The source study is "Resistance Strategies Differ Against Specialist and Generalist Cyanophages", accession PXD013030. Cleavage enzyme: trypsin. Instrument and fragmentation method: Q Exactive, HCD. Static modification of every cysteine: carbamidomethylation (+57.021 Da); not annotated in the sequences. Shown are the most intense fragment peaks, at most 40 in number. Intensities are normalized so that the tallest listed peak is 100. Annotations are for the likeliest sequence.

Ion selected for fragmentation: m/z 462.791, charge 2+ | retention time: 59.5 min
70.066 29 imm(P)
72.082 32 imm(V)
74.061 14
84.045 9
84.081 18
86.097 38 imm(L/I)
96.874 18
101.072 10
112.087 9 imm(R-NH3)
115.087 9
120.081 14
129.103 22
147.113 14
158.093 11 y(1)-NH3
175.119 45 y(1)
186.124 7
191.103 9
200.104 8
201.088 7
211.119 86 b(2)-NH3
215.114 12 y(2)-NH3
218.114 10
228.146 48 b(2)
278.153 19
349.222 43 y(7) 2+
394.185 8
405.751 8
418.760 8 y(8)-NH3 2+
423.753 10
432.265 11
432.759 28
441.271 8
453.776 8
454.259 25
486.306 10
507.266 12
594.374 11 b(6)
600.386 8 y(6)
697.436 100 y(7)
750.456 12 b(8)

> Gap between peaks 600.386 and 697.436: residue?
It works out to 97.050, which fits proline (P) (residue mass 97.053).

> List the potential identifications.
ARPGVLVGR
How sure: strong